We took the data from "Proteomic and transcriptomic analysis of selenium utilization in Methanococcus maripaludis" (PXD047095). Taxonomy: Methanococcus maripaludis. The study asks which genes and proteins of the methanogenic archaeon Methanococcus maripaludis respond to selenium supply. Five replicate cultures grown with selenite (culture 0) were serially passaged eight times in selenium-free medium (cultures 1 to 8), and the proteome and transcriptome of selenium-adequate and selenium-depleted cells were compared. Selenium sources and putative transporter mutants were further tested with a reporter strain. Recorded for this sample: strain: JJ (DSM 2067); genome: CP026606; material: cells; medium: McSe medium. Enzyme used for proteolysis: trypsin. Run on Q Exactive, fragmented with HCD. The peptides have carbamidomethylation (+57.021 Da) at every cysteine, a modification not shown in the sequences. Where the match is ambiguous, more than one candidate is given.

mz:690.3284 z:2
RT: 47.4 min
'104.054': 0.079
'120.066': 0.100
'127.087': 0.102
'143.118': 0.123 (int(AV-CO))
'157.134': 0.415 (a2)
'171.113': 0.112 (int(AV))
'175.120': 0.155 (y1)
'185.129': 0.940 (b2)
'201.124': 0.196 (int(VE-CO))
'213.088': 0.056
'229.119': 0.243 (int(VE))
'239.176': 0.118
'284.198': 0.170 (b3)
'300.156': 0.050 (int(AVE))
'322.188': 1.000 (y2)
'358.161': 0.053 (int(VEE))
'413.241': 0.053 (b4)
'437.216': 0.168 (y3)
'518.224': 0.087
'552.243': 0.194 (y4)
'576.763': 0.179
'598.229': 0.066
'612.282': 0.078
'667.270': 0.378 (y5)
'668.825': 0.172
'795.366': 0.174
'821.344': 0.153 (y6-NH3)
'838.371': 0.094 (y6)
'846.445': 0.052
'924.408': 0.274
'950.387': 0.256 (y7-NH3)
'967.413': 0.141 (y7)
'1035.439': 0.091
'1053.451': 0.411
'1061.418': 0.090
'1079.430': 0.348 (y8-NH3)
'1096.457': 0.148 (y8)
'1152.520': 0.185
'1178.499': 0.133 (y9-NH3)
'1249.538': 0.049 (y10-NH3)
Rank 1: LAVEEK(carb)DDDFR, 0.85
PTMs: carbamylation on K6; Chemical formula: C58H90N16O23; Theoretical neutral mass: 1378.6365 Da; Matched intensity: 71%; Stretches of unproven order: L1-A2